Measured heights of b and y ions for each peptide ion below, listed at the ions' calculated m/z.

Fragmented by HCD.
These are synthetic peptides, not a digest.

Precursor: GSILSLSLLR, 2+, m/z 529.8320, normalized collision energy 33
145.061	2	b2
175.119	7	y1
258.145	18	b3
288.203	4	y2
371.229	4	b4
401.287	5	y3
458.261	2	b5
488.319	25	y4
601.403	25	y5
688.435	100	y6
801.519	53	y7
914.603	2	y8

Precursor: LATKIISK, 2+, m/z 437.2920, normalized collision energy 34
147.113	38	y1
185.128	46	b2
234.145	50	y2
286.176	5	b3
294.708	5	y5(2+)
345.231	29	y6(2+)
347.229	43	y3
380.750	54	y7(2+)
414.271	35	b4
460.313	47	y4
527.355	34	b5
588.408	30	y5
640.439	8	b6
689.456	100	y6
727.471	4	b7
760.493	68	y7

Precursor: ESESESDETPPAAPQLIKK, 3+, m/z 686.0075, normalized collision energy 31
147.113	5	y1
217.082	16	b2
275.208	7	y2
346.124	7	b3
363.747	6	y6(2+)
388.292	3	y3
399.266	2	y7(2+)
433.157	8	b4
483.311	14	y9(2+)
501.376	2	y4
531.837	100	y10(2+)
562.199	4	b5
582.361	7	y11(2+)
646.882	2	y12(2+)
649.231	3	b6
704.396	3	y13(2+)
726.487	17	y6
747.912	10	y14(2+)
764.258	2	b7
797.524	7	y7
812.433	3	y15(2+)
855.949	6	y16(2+)
868.561	6	y8
893.301	2	b8
920.470	2	y17(2+)
965.614	29	y9
994.348	2	b9
1062.667	37	y10
1163.715	3	y11

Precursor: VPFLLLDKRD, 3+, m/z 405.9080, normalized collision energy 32
197.128	3	b2
209.624	4	y3(2+)
267.138	1	y4(2+)
290.146	8	y2
323.680	8	y5(2+)
344.197	1	b3
380.222	25	y6(2+)
418.241	100	y3
436.764	24	y7(2+)
457.281	2	b4
510.298	36	y8(2+)
533.268	48	y4
558.824	20	y9(2+)
646.352	58	y5
759.436	77	y6
872.520	52	y7
1019.588	22	y8

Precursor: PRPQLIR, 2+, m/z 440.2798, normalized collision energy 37
175.119	57	y1
240.140	4	b4(2+)
254.161	34	b2
288.203	3	y2
296.682	4	b5(2+)
313.703	6	y5(2+)
391.753	7	y6(2+)
479.272	16	b4
529.346	3	y4
592.357	25	b5
626.398	100	y5
705.441	8	b6

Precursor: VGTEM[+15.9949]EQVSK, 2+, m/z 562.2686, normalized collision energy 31
147.113	30	y1
157.097	39	b2
234.145	91	y2
258.145	17	b3
333.213	35	y3
369.179	16	y6(2+)
387.187	4	b4
433.700	10	y7(2+)
461.272	21	y4
484.224	32	y8(2+)
512.734	13	y9(2+)
534.223	4	b5
590.314	38	y5
663.265	3	b6
737.350	97	y6
791.324	14	b7
866.392	54	y7
890.392	3	b8
967.440	31	y8
977.424	1	b9
1024.462	100	y9

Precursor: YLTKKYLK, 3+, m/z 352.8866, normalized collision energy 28
147.113	100	y1
260.197	30	y2
277.155	10	b2
340.229	25	y5(2+)
390.753	95	y6(2+)
423.260	45	y3
447.295	75	y7(2+)
551.355	80	y4
634.392	40	b5
679.450	50	y5
780.498	35	y6